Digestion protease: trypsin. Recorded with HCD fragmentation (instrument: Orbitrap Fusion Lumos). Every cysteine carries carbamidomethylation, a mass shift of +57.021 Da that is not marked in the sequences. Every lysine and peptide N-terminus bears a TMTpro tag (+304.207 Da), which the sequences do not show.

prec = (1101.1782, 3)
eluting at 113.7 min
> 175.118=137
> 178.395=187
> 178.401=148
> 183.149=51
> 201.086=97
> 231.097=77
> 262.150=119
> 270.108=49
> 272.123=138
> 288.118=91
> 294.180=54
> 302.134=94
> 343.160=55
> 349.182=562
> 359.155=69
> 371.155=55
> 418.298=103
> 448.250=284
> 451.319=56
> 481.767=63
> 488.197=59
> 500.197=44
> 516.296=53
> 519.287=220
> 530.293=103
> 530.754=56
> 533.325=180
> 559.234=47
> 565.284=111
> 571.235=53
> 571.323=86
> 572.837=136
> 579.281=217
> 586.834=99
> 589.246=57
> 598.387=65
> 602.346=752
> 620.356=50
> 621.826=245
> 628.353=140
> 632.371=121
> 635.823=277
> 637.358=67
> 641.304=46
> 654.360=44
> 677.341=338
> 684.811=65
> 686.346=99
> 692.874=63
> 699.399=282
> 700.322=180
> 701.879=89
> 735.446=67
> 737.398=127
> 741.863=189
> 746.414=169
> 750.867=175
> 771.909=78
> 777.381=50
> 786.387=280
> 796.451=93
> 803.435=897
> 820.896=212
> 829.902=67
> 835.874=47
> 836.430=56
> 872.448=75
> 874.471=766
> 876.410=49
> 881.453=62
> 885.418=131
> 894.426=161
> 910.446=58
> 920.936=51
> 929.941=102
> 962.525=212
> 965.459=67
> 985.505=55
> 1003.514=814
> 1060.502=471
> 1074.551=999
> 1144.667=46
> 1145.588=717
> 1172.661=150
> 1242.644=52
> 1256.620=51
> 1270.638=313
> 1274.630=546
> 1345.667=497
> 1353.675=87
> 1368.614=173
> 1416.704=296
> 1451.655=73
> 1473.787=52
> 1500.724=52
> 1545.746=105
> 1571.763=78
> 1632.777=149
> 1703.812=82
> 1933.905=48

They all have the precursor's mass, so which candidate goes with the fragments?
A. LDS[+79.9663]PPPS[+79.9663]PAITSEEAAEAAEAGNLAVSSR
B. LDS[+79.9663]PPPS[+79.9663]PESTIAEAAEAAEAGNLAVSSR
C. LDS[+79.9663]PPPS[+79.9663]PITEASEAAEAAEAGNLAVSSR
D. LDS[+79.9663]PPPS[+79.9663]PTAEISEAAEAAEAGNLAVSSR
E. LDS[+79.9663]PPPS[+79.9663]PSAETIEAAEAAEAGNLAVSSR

(C)
Matched b and y ions stand at 20 for A, 20 for B, 24 for C, 21 for D and 20 for E.

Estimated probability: 99%
Identified fragments:
y11	1074.551
y8	803.435
y10	1003.514
y9	874.471
b3-98	602.346
y12	1145.588
y3	349.182
y13	1274.630
y14	1345.667
b7-98	1060.502
b9-98	1270.638
y15	1416.704
y4	448.250
b4-98	699.399
y5	519.287
b2	533.325
b3	700.322
b9	1368.614
y7	746.414
b5	894.426
y17	1632.777
internal EAA	272.123
y1	175.118
y6	632.371
y2	262.150
y16	1545.746
b1	418.298
internal EA	201.086
internal TEA	302.134
b5-98	796.451
internal EAS	288.118
y18	1703.812
b12-98	1571.763
internal TE	231.097
b10-18	1451.655
internal ASEA	359.155
internal AAEA	343.160
y10-18	985.505
b11-98	1500.724
y13-18	1256.620
internal EAS-18	270.108
b5-18	876.410
y20	1933.905